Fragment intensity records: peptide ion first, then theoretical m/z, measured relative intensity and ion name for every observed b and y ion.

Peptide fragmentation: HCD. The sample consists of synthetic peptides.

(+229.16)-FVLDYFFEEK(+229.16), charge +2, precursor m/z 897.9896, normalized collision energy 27
376.2757	370	y1+
377.2386	430	b1+
476.3070	470	b2+
505.3183	310	y2+
589.3911	310	b3+
634.3609	130	y3+
704.4180	999	b4+
781.4293	200	y4+
867.4814	200	b5+
928.4977	200	y5+
1014.5498	140	b6+
1091.5610	529	y6+
1161.6182	50	b7+
1206.5880	160	y7+
1290.6608	100	b8+
1319.6721	150	y8+
1418.7405	120	y9+
1419.7034	130	b9+

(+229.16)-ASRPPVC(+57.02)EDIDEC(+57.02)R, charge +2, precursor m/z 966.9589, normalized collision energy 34
175.1190	240	y1+
301.2073	100	b1+
335.1496	639	y2+
388.2393	50	b2+
464.1922	999	y3+
544.3405	460	b3+
579.2191	80	y4+
621.3109	170	b9++
641.3932	20	b4+
692.3032	689	y5+
695.2923	70	y11++
735.3665	250	b11++
799.8878	90	b12++
807.3301	100	y6+
816.8589	30	y13++
837.5144	40	b6+
879.9031	80	b13++
1126.5876	90	b8+
1241.6146	579	b9+
1292.5245	30	y10+
1389.5773	420	y11+
1469.7256	519	b11+
1598.7682	130	b12+

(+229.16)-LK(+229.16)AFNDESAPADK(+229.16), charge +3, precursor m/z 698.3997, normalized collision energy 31
330.1999	430	y4++
343.2543	40	b1+
350.7597	50	b2++
365.7185	50	y5++
376.2757	400	y1+
386.2783	60	b3++
459.8125	110	b4++
491.3027	130	y2+
516.8339	110	b5++
562.3398	130	y3+
574.3474	709	b6++
638.8687	380	b7++
659.3926	999	y4+
682.3847	569	b8++
717.9033	799	b9++
730.4297	140	y5+
766.4297	20	b10++
771.5493	10	b3+
801.9482	40	b11++
817.4617	170	y6+
859.4617	190	b12++
875.9724	50	y12++
918.6177	10	b4+
946.5043	170	y7+
1032.6606	10	b5+
1061.5312	40	y8+
1147.6876	30	b6+
1175.5742	40	y9+
1276.7301	30	b7+
1322.6426	10	y10+
1363.7622	40	b8+
1434.7993	100	b9+

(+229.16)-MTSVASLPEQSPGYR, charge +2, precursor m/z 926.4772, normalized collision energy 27
361.2107	999	b1+
648.3588	500	b4+
919.5120	500	b7+
933.4424	500	y8+

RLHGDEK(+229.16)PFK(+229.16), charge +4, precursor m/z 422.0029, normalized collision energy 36
204.1293	519	b3++
232.6400	160	b4++
270.1924	350	b2+
290.1535	999	b5++
310.7021	200	y3++
354.6748	320	b6++
355.8716	150	b7+++
376.2757	769	y1+
407.2514	140	b3+
464.2728	110	b4+
489.3311	200	y4++
510.3011	50	y9+++
523.3442	789	y2+
533.3038	320	b7++
553.8524	150	y5++
579.2997	450	b5+
611.3658	90	y6++
620.3969	749	y3+
639.8765	200	y7++
708.3423	130	b6+

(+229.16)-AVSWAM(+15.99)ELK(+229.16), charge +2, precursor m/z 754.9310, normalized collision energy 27
301.2073	759	b1+
376.2757	669	y1+
400.2757	999	b2+
487.3078	490	b3+
489.3598	440	y2+
604.8310	30	y8++
618.4024	170	y3+
673.3871	340	b4+
744.4242	330	b5+
765.4378	170	y4+
836.4749	200	y5+
891.4596	50	b6+
1020.5022	140	b7+
1022.5542	110	y6+
1109.5863	270	y7+
1133.5863	120	b8+
1208.6547	110	y8+

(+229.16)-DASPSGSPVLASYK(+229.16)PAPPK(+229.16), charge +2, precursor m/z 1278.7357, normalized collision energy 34
345.1971	210	b1+
376.2757	480	y1+
416.2343	160	b2+
473.3285	270	y2+
503.2663	340	b3+
570.3813	999	y3+
641.4184	60	y4+
687.3511	50	b5+
738.4711	350	y5+
744.3726	70	b6+
765.4764	20	y10++
831.4046	200	b7+
863.5370	50	y12++
910.0037	220	b14++
994.0486	160	b16++
1095.7290	80	y6+
1106.6407	60	y18++
1140.6099	110	b10+
1211.6470	110	b11+
1258.7924	40	y7+
1298.6790	50	b12+
1345.8243	60	y8+
1416.8615	30	y9+
1461.7423	20	b13+
1529.9456	20	y10+
1726.0668	30	y12+
1819.0002	60	b14+
1987.0901	20	b16+

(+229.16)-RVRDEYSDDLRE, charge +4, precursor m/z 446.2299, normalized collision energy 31
148.0604	30	y1+
252.8275	759	b4+++
295.8416	390	b5+++
304.1616	80	y2+
350.1961	110	b6+++
378.7375	100	b4++
379.2068	130	b7+++
417.2456	729	y3+
417.5491	420	b8+++
443.2588	70	b5++
455.8914	999	b9+++
524.7905	30	b6++
532.2725	260	y4+
625.8200	90	b8++
647.2995	170	y5+
683.3334	80	b9++
734.3315	120	y6+
897.3948	70	y7+
1026.4375	70	y8+

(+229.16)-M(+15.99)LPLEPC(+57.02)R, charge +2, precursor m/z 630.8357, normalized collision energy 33
175.1190	300	y1+
335.1496	10	y2+
377.2056	240	b1+
386.1945	20	y6++
432.2024	999	y3+
490.2897	190	b2+
561.2449	30	y4+
587.3424	10	b3+
674.3290	20	y5+
700.4265	60	b4+
771.3818	460	y6+
829.4691	270	b5+
884.4658	170	y7+
1086.5525	20	b7+

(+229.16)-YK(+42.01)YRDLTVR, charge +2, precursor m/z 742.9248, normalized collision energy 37
175.1190	999	y1+
274.1874	110	y2+
375.2350	40	y3+
393.2336	180	b1+
441.7554	40	b4++
488.3191	859	y4+
499.2689	160	b5++
563.3391	220	b2+
603.3461	130	y5+
606.3347	60	b7++
655.8690	140	b8++
726.4024	220	b3+
882.5035	50	b4+
997.5305	260	b5+
1211.6622	30	b7+

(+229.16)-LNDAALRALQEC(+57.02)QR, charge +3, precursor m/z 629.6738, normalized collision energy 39
175.1190	919	y1+
303.1775	80	y2+
343.2543	140	b1+
457.2972	140	b2+
463.2082	240	y3+
492.2954	190	b7++
527.8140	70	b8++
572.3242	749	b3+
584.3560	220	b9++
592.2508	140	y4+
622.8300	50	y10++
643.3613	290	b4+
648.3853	240	b10++
658.3486	999	y11++
712.9066	320	b11++
714.3984	470	b5+
720.3093	230	y5+
772.8835	160	y13++
792.9219	80	b12++
827.4824	90	b6+
856.9512	130	b13++
904.4305	270	y7+

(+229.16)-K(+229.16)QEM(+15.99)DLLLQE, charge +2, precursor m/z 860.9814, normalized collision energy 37
148.0604	31	y1+
276.1190	78	y2+
553.7994	999	b5++
587.4281	78	b1+
610.3415	531	b6++
666.8835	359	b7++
715.4867	31	b2+
723.4255	78	b8++
787.4548	31	b9++
844.5293	47	b3+
1106.5917	62	b5+
1219.6757	31	b6+
1332.7598	31	b7+

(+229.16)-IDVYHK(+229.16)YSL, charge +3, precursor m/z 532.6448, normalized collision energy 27
110.0706	673	immonium H
132.1019	163	y1+
219.1339	82	y2+
343.2543	489	b1+
429.2396	510	b5++
438.7607	428	y5++
458.2812	816	b2+
520.2924	82	y6++
557.3496	612	b3+
569.8265	387	y7++
607.8685	428	b6++
720.4130	999	b4+
739.4551	510	y4+
876.5141	204	y5+